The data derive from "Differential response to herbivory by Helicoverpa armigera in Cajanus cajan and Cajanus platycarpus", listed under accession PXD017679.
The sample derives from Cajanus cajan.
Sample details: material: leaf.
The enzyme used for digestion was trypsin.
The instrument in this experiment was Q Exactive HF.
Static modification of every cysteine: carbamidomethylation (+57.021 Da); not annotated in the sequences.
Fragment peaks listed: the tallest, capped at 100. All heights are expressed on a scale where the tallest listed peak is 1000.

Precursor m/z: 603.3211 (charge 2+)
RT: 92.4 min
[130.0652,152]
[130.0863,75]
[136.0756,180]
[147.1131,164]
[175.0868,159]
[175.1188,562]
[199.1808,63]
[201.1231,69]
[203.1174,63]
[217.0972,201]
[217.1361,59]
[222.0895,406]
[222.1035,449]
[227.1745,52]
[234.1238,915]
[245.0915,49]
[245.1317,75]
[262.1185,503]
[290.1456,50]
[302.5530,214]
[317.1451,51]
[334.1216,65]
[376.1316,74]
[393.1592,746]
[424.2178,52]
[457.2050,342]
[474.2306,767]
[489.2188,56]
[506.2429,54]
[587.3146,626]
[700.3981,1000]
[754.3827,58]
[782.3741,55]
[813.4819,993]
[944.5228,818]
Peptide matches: {"NFMLLLPSDR": "99%"}
Modified residues: none
Precursor mass error: +0.2 ppm
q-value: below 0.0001
From protein: EF-hand domain-containing protein (KK1_007449, A0A151U669)
Organism: Cajanus cajan
Peak identities: {"700.3981": "y6", "813.4819": "y7", "234.1238": "a2", "944.5228": "y8", "474.2306": "y4", "393.1592": "b3", "587.3146": "y5", "175.1188": "y1", "262.1185": "b2", "457.2050": "y4-17", "245.1317": "internal-ML", "376.1316": "b3-17", "199.1808": "internal-LL-28", "217.1361": "internal-ML-28", "489.2188": "b4-17", "506.2429": "b4", "227.1745": "internal-LL", "290.1456": "y2", "245.0915": "b2-17"}